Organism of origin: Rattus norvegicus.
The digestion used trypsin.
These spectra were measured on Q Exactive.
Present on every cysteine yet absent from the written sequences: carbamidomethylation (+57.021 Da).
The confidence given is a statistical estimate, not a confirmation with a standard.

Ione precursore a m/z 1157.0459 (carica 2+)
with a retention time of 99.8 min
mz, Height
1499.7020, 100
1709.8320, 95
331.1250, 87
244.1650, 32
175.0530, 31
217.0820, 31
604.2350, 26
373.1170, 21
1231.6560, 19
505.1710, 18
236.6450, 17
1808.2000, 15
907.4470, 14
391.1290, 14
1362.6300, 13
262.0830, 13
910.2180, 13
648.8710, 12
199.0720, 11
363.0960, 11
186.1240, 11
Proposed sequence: [+43.0058]-MSENVPLPETHQFGEGVSSPK, tentative
Precursor neutral mass: 2312.077 Da
Fragment assignments: 244.1650 y2, 907.4470 y9, 1499.7020 y14, 1709.8320 y16, 175.0530 b1, 262.0830 b2, 391.1290 b3, 505.1710 b4, 604.2350 b5, 373.1170 b3-H2O, 199.0720 internal SE-H2O, 217.0820 internal SE, 331.1250 internal SEN